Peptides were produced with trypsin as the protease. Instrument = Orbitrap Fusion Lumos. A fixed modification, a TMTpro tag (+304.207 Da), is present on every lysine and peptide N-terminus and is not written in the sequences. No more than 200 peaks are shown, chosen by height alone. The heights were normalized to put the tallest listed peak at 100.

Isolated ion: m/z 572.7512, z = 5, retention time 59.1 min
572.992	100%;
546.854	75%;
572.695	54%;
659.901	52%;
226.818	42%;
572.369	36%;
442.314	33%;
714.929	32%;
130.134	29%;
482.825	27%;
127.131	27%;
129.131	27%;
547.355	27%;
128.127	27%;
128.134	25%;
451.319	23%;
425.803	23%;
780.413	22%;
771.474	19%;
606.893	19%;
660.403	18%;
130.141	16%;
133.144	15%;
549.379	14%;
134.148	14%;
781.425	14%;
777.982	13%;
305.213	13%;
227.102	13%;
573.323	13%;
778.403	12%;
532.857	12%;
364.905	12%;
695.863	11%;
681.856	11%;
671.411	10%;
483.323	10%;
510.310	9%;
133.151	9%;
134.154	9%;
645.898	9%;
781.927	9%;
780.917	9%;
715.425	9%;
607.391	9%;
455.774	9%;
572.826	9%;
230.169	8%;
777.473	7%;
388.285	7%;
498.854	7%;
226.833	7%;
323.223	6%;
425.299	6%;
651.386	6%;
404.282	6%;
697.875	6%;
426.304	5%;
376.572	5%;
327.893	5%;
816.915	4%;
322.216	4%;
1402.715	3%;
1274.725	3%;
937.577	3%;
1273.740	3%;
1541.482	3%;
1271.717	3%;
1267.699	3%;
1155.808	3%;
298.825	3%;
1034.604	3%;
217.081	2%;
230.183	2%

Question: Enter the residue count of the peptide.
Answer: 14 residues in total.

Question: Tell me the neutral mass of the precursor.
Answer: (m/z − 1.00728) × 5 = 2858.720 Da.

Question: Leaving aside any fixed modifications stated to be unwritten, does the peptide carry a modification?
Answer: No.

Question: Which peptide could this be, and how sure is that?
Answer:
- LKNQPELSEDTIKK [0.99]

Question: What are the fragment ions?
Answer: tag reporter (127.131); tag reporter (128.127); tag reporter (128.134); tag reporter (129.131); tag reporter (130.134); tag reporter (130.141); tag reporter (133.144); tag reporter (133.151); tag reporter (134.148); tag reporter (134.154); internal-SE (217.081); internal-PE (227.102); whole tag (305.213); b2²⁺ (425.803); b2²⁺ M+1 (426.304); y2²⁺ (442.314); y1 (451.319); b3²⁺ (482.825); b3²⁺ M+1 (483.323); y3²⁺ (498.854); b4²⁺ (546.854); internal-KN (547.355); y4²⁺ (549.379); y5²⁺ (606.893); y5²⁺ M+1 (607.391); b6-NH3²⁺ (651.386); b6²⁺ (659.901); b6²⁺ M+1 (660.403); y6²⁺ (671.411); y7²⁺ (714.929); y7²⁺ M+1 (715.425); y8²⁺ (771.474)

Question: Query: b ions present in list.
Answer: b2, b3, b4 and b6.